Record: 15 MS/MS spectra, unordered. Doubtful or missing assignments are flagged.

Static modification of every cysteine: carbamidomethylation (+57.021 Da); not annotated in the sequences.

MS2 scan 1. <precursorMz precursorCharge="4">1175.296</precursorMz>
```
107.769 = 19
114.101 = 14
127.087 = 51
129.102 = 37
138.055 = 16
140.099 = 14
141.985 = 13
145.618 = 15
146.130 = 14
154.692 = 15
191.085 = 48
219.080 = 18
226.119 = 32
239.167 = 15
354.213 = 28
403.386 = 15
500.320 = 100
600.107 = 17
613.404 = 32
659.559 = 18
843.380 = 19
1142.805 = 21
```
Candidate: not identified

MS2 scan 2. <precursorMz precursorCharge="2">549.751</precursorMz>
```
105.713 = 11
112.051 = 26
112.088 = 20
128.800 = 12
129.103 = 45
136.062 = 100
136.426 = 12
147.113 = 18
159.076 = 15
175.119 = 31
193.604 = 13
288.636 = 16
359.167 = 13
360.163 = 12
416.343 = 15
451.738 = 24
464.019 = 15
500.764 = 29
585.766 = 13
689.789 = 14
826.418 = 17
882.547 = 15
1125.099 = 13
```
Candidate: no confident match

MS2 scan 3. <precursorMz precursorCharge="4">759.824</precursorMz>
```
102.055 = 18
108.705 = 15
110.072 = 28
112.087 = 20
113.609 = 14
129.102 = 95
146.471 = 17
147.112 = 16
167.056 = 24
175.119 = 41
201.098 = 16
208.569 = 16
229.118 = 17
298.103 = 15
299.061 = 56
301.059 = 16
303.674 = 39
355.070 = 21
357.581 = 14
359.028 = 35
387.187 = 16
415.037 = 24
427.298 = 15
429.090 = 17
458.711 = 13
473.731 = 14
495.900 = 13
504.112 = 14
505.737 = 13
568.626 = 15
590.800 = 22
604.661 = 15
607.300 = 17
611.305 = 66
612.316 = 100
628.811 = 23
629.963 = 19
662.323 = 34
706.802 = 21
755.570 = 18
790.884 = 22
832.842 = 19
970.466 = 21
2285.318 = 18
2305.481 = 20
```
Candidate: no reliable match

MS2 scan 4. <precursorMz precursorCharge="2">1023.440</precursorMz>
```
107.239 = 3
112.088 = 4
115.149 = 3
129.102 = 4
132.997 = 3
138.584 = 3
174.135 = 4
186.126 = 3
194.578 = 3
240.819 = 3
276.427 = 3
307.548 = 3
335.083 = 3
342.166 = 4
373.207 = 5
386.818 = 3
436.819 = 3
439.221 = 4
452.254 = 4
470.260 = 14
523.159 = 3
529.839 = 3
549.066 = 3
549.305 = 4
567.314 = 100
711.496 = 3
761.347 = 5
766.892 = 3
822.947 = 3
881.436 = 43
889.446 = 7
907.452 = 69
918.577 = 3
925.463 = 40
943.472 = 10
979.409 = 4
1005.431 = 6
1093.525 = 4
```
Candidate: no peptide assigned

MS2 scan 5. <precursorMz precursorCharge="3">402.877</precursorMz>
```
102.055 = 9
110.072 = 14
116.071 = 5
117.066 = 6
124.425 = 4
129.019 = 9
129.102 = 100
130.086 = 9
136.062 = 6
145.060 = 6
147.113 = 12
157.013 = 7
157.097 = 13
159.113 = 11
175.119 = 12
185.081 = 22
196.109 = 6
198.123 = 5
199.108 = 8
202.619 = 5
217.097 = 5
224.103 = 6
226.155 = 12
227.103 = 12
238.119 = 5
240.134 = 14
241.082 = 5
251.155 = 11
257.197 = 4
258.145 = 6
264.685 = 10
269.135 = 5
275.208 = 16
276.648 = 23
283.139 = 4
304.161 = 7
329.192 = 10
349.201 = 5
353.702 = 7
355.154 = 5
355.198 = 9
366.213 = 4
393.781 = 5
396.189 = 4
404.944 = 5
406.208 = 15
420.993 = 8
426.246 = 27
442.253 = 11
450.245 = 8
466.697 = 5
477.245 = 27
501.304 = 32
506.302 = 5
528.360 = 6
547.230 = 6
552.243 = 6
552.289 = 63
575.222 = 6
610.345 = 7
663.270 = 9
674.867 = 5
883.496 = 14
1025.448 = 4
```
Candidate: no peptide assigned

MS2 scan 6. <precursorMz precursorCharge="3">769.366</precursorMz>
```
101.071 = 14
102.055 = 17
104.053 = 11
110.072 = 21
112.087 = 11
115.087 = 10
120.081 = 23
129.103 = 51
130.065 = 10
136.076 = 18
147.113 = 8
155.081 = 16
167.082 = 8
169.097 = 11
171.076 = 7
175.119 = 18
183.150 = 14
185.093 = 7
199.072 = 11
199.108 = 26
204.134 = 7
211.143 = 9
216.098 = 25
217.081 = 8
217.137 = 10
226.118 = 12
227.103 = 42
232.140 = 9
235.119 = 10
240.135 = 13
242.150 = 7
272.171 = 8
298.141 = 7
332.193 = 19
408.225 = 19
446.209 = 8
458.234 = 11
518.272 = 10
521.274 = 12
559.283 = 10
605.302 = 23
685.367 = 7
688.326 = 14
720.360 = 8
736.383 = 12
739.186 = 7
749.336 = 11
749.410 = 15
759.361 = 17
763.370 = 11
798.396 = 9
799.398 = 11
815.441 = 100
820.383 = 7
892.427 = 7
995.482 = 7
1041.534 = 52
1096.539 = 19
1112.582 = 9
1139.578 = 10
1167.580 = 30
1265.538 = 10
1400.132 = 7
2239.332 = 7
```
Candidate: SQS[+79.9663]PIRAASSEAPEPLSWGAGK [0.98]
Identified fragments: 101.07 is imm Q, 102.06 is imm E, 112.09 is imm R-NH3, 129.10 is y1-H2O, 147.11 is y1, 169.10 is internal AP, 183.15 is internal PI-CO, 199.07 is b2-NH3, 199.11 is internal PE-CO, 204.13 is y2, 211.14 is internal PI, 216.10 is b2, 217.08 is internal SE, 227.10 is internal PE, 298.14 is internal EAP, 332.19 is y4, 408.23 is y8++, 446.21 is b8++, 518.27 is y5, 521.27 is y10++, 605.30 is y6, 749.34 is b6, 763.37 is prec-H2O+++, 815.44 is y8, 1041.53 is y10, 1096.54 is b11-H3PO4, 1112.58 is y11, 1167.58 is b12-H3PO4

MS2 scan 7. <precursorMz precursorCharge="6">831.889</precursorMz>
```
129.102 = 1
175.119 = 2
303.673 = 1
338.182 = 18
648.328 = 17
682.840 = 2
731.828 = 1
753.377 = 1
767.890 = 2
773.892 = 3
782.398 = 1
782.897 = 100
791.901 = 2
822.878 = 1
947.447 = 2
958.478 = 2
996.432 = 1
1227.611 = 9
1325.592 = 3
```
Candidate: no confident match

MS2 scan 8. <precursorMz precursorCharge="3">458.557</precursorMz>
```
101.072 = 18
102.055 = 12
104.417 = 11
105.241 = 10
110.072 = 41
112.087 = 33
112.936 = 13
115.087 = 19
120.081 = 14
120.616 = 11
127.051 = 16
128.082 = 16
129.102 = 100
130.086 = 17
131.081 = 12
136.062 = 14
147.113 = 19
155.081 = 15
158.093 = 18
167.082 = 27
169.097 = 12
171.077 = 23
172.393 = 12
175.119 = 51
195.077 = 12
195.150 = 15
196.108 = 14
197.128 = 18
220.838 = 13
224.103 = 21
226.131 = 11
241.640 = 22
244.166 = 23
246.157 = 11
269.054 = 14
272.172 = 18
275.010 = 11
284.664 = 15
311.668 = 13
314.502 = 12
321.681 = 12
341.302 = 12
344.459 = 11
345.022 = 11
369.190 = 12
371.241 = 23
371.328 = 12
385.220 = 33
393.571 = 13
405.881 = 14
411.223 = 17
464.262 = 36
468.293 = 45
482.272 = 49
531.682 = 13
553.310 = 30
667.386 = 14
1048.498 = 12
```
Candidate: no confident match

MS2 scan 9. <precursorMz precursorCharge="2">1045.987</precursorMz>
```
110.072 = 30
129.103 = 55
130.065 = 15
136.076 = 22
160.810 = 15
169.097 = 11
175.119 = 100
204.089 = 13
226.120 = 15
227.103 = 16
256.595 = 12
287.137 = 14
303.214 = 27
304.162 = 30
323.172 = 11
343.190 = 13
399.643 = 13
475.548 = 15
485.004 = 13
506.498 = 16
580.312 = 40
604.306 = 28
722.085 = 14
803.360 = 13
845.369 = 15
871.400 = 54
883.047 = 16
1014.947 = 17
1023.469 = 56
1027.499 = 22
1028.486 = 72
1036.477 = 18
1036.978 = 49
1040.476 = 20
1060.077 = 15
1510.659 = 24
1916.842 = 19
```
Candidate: no peptide assigned

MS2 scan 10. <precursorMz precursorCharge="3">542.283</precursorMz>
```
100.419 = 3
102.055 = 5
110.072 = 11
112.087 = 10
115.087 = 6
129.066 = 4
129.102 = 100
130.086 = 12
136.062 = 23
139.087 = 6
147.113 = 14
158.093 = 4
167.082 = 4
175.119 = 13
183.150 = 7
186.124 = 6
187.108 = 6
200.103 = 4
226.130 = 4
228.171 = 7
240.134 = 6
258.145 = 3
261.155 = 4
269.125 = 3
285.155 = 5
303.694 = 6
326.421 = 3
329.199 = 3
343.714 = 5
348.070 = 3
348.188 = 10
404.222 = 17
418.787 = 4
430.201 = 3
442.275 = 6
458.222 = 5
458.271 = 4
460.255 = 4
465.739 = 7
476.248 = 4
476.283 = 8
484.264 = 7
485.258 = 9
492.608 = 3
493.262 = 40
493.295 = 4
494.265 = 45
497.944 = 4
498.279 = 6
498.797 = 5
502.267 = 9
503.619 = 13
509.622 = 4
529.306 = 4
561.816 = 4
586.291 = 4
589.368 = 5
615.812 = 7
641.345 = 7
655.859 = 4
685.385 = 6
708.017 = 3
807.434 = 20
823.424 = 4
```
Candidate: none found

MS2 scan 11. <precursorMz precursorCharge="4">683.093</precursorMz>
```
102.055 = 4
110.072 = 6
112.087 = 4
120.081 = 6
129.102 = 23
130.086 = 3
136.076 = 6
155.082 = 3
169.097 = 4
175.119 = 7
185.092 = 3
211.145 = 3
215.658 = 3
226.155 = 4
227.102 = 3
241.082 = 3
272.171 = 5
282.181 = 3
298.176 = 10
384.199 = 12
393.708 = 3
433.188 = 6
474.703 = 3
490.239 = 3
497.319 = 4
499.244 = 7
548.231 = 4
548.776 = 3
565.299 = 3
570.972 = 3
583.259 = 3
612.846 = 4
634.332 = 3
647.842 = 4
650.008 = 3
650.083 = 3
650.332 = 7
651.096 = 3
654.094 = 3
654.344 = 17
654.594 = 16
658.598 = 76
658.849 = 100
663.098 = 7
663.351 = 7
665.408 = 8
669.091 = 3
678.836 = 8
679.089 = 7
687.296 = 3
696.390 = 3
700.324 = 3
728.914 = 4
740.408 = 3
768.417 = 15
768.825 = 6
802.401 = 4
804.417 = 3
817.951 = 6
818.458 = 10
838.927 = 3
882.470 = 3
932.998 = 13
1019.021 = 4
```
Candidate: unknown

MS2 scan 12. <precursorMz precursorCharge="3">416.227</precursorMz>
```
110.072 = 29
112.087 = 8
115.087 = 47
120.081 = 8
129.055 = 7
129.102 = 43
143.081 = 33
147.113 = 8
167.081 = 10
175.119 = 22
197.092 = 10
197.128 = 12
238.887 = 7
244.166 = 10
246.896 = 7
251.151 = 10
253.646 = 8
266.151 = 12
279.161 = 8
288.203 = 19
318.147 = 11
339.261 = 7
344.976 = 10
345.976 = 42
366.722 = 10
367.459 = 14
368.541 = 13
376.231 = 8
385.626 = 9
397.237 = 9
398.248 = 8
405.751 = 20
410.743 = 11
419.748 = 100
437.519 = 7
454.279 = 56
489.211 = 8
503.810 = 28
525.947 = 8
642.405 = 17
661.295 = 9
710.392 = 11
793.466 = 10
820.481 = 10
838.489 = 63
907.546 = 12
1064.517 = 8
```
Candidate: AAVPS[+79.9663]VNKRPK [0.99]
Identified fragments: 112.09 is imm R-NH3, 115.09 is a2, 129.10 is y1-H2O, 143.08 is b2, 147.11 is y1, 244.17 is y2, 405.75 is y7-H3PO4++, 454.28 is y8-H3PO4++, 503.81 is y9-H3PO4++, 642.41 is y5, 907.55 is y8-H3PO4

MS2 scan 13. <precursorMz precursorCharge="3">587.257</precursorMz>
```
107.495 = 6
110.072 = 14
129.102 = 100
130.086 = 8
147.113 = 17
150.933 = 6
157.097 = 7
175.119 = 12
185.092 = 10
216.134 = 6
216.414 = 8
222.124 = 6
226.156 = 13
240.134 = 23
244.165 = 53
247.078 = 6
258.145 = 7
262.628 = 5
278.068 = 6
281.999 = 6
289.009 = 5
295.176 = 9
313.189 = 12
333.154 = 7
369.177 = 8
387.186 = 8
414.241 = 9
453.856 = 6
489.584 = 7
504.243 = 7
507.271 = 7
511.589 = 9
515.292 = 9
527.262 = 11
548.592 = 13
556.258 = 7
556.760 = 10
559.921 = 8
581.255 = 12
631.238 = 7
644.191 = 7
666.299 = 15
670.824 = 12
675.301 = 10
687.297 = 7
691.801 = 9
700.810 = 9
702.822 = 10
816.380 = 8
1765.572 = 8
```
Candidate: unassigned

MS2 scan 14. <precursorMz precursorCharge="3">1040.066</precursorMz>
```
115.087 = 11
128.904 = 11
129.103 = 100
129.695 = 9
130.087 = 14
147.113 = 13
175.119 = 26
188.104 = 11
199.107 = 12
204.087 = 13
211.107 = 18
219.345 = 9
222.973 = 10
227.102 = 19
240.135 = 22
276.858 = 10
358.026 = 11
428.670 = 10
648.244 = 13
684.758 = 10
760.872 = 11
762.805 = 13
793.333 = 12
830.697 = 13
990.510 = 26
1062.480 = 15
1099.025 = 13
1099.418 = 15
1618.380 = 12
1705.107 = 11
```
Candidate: unassigned

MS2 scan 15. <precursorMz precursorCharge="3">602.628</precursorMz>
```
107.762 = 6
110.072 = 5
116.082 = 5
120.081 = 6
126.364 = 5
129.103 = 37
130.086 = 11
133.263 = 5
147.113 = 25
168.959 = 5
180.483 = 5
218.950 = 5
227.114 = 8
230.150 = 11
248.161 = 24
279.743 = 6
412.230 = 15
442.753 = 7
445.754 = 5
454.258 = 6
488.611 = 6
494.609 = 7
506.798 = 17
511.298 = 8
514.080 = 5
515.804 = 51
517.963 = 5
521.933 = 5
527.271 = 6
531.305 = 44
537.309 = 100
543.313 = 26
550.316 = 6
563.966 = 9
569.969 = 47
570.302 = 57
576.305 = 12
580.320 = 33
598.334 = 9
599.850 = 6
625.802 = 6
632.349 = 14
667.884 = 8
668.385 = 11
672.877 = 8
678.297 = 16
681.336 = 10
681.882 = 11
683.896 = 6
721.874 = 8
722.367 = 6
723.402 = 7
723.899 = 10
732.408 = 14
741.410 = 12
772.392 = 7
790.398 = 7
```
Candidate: no peptide assigned

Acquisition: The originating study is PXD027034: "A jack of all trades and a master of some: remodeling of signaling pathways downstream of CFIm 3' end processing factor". Sampled organism(s): Homo sapiens. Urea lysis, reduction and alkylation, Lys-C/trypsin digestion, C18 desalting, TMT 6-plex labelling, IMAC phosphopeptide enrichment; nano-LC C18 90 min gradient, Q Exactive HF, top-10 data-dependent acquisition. The measurements were made on Q Exactive HF.